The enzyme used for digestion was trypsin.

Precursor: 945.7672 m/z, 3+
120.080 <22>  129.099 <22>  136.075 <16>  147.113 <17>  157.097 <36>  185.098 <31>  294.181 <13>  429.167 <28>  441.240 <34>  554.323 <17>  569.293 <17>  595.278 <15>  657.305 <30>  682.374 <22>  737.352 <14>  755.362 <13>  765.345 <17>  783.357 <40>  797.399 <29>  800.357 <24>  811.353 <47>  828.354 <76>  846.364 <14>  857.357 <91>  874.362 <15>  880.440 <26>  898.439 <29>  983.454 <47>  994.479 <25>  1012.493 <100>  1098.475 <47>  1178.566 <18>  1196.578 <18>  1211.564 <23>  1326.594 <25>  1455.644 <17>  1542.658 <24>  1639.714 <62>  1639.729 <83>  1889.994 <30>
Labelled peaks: [(1012.493, "b9+"), (1639.714, "y13+"), (983.454, "y7+"), (811.353, "y13-H2O++"), (1098.475, "y8+"), (441.240, "b4+"), (898.439, "b8+"), (797.399, "b7+"), (880.440, "b8-H2O+"), (994.479, "b9-H2O+"), (1326.594, "y10+"), (1542.658, "y12+"), (1211.564, "y9+"), (682.374, "b6+"), (120.080, "immonium F"), (1178.566, "b11-H2O+"), (1196.578, "b11+"), (1455.644, "y11+"), (147.113, "y1+"), (569.293, "internal-PTEIQ"), (554.323, "b5+"), (136.075, "immonium Y"), (294.181, "y2+")]
Best hit: IPTEIQDTNPSPSEDLDYYSEFFK
How sure: 90%
Alternative assignments: PITEIQDTNPSPSEDLDYYSEFFK (5%)
Modifications: none | Elemental formula: C128H183N27O46 | Calculated monoisotopic mass: 2834.2811 Da | Mass error: -0.5 ppm | Backbone bonds with an ion: 15 of 23